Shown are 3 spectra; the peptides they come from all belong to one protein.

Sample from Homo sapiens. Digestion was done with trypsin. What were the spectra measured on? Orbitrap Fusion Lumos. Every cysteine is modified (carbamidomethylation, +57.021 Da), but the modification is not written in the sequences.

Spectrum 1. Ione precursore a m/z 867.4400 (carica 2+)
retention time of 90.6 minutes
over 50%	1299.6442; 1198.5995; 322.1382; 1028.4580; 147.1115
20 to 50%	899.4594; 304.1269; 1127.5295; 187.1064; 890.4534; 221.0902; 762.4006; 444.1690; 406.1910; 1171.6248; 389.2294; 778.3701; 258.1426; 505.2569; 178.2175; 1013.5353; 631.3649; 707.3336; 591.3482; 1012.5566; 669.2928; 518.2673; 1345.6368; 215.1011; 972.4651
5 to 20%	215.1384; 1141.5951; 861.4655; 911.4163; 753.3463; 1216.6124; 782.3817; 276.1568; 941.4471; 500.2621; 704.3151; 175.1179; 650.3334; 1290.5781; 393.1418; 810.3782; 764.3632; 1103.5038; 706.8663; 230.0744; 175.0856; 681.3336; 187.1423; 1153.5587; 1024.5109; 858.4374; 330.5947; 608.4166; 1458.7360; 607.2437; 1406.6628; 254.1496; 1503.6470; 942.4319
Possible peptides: {"YGTLTGELHMIELEK": 0.99}
Fragment annotation:
y1	147.1115
int TL-CO	187.1423
int TL	215.1384
b2	221.0902
y2-H2O	258.1426
y2	276.1568
b3-H2O	304.1269
b3	322.1382
y3	389.2294
y4-H2O	500.2621
b5-H2O	518.2673
y5	631.3649
y11(2+)	650.3334
b7-H2O	704.3151
y12(2+)	706.8663
y6	762.4006
p-H2O(2+)	858.4374
y7	899.4594
b9	972.4651
y8	1012.5566
b10	1103.5038
y9	1141.5951
y10	1198.5995
b11	1216.6124
y11	1299.6442
b12	1345.6368
b13	1458.7360

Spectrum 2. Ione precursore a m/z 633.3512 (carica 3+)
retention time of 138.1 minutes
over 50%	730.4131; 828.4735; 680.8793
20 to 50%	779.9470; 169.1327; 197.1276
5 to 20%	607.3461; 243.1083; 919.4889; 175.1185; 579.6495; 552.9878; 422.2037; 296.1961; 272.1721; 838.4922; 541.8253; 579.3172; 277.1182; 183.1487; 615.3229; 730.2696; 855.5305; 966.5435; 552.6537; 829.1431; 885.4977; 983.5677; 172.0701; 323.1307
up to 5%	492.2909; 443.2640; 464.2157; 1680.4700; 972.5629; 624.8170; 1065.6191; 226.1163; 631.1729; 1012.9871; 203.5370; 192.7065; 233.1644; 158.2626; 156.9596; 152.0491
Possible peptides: {"AGNPVVFMVQSIINRPR": 0.99}
Fragment annotation:
int PV-CO	169.1327
int GN	172.0701
y1	175.1185
int PV	197.1276
b3	243.1083
y2	272.1721
int PVV	296.1961
b4-NH3	323.1307
b5-NH3	422.2037
int PVVF	443.2640
y8(2+)	492.2909
y9(2+)	541.8253
y14(3+)	552.6537
y14(3+) 13C	552.9878
y10(2+)	607.3461
y11(2+)	680.8793
y12(2+)	730.4131
y13(2+)	779.9470
y14(2+)	828.4735
y7-NH3	838.4922
y15(2+)	885.4977
y8-NH3	966.5435
y8	983.5677
y9-NH3	1065.6191

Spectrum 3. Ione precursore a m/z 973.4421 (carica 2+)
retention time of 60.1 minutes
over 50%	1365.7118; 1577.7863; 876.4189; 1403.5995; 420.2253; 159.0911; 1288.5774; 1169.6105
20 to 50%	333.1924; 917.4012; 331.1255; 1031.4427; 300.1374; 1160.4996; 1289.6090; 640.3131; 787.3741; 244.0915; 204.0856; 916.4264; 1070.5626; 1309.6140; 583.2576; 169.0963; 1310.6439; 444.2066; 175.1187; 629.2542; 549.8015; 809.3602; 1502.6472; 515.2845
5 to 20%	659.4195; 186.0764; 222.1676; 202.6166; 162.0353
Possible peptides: {"ISQDVDKEDEFGYSWK": 0.99}
Fragment annotation:
Imm-W	159.0911
int SQD	331.1255
y2	333.1924
y3	420.2253
b4	444.2066
y5	640.3131
y6	787.3741
y13(2+)	809.3602
y7	916.4264
y8	1031.4427
y9	1160.4996
y10	1288.5774
y11	1403.5995

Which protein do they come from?
Multiple PDZ domain protein (MPDZ, O75970).